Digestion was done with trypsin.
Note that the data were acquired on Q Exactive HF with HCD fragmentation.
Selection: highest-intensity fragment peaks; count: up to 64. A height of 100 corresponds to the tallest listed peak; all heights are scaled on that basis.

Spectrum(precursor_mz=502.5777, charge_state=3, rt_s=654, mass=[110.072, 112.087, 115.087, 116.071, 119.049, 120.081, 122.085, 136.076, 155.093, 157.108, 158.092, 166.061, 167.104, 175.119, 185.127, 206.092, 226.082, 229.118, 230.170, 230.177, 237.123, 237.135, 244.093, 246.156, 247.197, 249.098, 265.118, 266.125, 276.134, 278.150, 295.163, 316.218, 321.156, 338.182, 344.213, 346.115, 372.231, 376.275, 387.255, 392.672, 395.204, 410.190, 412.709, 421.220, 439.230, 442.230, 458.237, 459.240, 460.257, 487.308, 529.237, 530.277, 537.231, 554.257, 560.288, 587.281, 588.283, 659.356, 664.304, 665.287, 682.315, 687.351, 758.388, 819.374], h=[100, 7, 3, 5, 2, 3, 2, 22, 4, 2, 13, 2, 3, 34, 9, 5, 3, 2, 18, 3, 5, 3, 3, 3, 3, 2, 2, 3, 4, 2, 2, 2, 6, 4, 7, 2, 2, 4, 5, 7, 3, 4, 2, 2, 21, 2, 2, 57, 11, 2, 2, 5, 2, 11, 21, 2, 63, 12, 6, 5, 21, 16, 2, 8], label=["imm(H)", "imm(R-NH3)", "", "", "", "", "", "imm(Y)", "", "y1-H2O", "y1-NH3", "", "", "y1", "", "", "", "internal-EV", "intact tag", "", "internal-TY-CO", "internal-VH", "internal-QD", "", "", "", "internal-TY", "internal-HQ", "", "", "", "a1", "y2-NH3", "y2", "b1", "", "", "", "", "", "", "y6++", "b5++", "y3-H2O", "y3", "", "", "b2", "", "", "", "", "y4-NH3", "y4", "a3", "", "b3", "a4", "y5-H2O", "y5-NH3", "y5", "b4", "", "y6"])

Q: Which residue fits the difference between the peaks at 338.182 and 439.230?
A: Gap: 101.048 | Match: threonine (T) | Residue mass: 101.048

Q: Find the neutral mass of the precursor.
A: It comes to 1504.711 Da, via (m/z − 1.00728) × 3.

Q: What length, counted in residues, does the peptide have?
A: A total of 10 residues.

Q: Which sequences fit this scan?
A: (tmt)-NDEVHQDTYR
Est. probability: 99%
Not ruled out: none

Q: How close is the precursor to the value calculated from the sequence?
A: Theoretical m/z 502.5776; mass error +0.2 ppm.

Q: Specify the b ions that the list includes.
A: b1, b2, b3, b4 and b5.